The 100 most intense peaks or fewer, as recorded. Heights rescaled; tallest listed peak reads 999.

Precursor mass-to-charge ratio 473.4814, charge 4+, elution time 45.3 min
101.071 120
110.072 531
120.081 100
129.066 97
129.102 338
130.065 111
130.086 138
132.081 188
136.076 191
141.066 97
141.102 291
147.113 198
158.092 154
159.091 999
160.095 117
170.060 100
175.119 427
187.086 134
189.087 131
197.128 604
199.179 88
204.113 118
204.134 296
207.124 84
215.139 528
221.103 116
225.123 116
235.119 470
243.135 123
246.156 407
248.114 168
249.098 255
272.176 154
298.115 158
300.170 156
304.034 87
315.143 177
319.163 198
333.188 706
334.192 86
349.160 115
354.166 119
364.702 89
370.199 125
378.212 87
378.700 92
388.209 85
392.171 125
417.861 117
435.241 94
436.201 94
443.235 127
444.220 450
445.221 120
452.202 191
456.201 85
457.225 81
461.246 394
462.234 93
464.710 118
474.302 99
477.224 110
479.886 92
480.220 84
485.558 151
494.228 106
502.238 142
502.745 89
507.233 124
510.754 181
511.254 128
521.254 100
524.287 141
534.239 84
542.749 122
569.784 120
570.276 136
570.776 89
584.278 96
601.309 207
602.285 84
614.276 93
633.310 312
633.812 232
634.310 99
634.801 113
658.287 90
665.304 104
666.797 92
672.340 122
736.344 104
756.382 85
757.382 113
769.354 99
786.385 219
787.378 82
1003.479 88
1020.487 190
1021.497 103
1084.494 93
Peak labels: 101.071 is immonium Q; 110.072 is immonium H; 158.092 is y1-17; 159.091 is immonium W; 160.095 is immonium W 13C; 175.119 is y1; 215.139 is a2; 225.123 is b2-18; 243.135 is b2; 246.156 is y2; 333.188 is y3; 334.192 is y3 13C; 349.160 is internal PHN; 443.235 is y4-18; 444.220 is y4-17; 445.221 is y4-17 13C; 452.202 is internal WQH; 461.246 is y4; 494.228 is y9(2+); 510.754 is y10-64(2+); 511.254 is y10-64(2+) 13C; 524.287 is b4-18; 534.239 is y10-17(2+); 542.749 is y10(2+); 601.309 is y6-64; 633.310 is b11-18(2+); 633.812 is b11-18(2+) 13C; 634.310 is b11-18(2+) 13C2; 665.304 is y6; 666.797 is y12-17(2+); 672.340 is y7-64; 736.344 is y7; 786.385 is y8-64; 1084.494 is y10
ID: ELLWQHPHNAGM(ox)QSAR (prob. 99%)
Formula: C81H123N27O24S
Theoretical neutral mass: 1889.8955 Da
Cleavages seen: 9 of 15
From protein: CDP-glycerol:poly(Glycerophosphate) glycerophosphotransferase (HCBAA847_0905, A0AAI8QGX6)
Organism: Helicobacter cinaedi
Precursor neutral mass: 1889.896 Da

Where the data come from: Sample origin: Helicobacter cinaedi CCUG 18818 = ATCC BAA-847. Experimental condition: strain: ATCC BAA-847. The proteins had been digested by trypsin. What were the spectra measured on? Q Exactive HF.